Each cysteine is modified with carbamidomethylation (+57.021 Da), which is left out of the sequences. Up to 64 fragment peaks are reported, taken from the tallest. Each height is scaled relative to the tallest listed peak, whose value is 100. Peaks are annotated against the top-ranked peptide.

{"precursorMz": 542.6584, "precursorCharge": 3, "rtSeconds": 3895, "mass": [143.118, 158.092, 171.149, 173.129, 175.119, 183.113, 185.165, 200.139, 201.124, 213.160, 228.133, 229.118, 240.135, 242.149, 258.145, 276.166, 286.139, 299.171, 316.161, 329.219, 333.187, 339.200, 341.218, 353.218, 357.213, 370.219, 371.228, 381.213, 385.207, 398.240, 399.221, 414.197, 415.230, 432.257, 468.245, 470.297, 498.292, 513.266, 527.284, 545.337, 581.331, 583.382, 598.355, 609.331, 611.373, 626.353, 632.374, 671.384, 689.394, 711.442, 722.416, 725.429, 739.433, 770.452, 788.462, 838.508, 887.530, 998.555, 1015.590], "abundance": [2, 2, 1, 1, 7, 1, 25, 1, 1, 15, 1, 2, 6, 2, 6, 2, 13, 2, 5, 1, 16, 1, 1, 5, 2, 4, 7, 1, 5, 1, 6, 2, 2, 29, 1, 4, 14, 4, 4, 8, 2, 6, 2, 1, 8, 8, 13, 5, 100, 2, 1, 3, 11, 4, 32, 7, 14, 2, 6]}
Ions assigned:
- 175.119: y1 +R
- 276.166: y2 +T
- 333.187: y3 +G
- 432.257: y4 +V
- 545.337: y5 +L
- 632.374: y6 +S
- 689.394: y7 +G
- 788.462: y8 +V
- 887.530: y9 +V
- 1015.590: y10 +Q
- 213.160: b2 +LV
- 498.292: b5 +LDG
- 611.373: b6 +I
- 739.433: b7 +Q
- 838.508: b8 +V
- 158.092: y1-NH3
- 316.161: y3-NH3
- 415.230: y4-NH3
- 671.384: y7-H2O
- 770.452: y8-H2O
- 998.555: y10-NH3
- 185.165: a2
- 470.297: a5
- 583.382: a6
- 711.442: a7
- 173.129: SL-CO internal
- 183.113: SL-H2O internal
- 200.139: QV-CO internal
- 201.124: SL internal
- 228.133: QV internal
- 229.118: LD internal
- 240.135: GSL-H2O internal
- 242.149: IQ internal
- 258.145: GSL internal
- 286.139: LDG internal
- 299.171: GIQ internal
- 341.218: IQV internal
- 357.213: VGSL internal
- 371.228: LVGT internal
- 385.207: VLDG internal
- 398.240: GIQV internal
- 399.221: LDGI internal
- 414.197: DGIQ internal
Likeliest peptide: LVLDGIQVVGSLVGTR
Assignment confidence: very strong, 99%
Other candidates: n/a
Molecular formula: C72H128N20O22 | Theoretical neutral mass: 1624.9512 Da | Stretches of unproven order: L1-V2, L3-G5

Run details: Protease for the digest: trypsin. These are HCD spectra acquired on Q Exactive HF.